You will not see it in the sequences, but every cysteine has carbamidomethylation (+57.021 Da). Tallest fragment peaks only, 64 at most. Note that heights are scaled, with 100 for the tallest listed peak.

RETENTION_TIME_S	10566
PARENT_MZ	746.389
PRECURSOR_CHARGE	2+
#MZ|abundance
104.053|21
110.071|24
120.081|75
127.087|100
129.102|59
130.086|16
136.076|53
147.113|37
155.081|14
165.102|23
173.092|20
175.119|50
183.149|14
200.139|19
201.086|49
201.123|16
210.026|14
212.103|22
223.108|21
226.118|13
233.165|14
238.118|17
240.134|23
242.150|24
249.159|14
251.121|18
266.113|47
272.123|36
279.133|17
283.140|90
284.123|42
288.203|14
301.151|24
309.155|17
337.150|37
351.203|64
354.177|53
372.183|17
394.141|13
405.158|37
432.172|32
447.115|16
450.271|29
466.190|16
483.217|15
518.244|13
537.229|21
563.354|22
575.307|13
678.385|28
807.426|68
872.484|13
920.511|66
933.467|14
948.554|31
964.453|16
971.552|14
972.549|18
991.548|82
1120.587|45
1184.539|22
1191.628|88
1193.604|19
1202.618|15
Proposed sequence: [Carbamyl]-EKAEALEDLVGFK (confidence 0.99)
Mods: carbamylation on the N-terminus
Formula: C66H106N16O23
Calculated mass: 1490.7617 Da
Explained intensity: 52%
Source protein: Proliferation marker protein Ki-67 (MKI67, P46013)
Location: 2429-2441
Protein's organism: Homo sapiens
Measured neutral mass: 1490.763 Da
Peak labels:
imm(F) 120.081
y1-H2O 129.102
y1-NH3 130.086
y1 147.113
internal AE-CO 173.092
internal KA 200.139
internal AE 201.086
internal AEA 272.123
b2-H2O 283.140
b2-NH3 284.123
b2 301.151
y3 351.203
b3-H2O 354.177
b3 372.183
y4 450.271
b4-H2O 483.217
y5 563.354
y6 678.385
y7 807.426
y8 920.511
y9 991.548
y10 1120.587
y11 1191.628

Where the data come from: Taxon: Homo sapiens. Recorded for this sample: strain: LoVo. Proteolysis: trypsin. The experiment used HCD for fragmentation.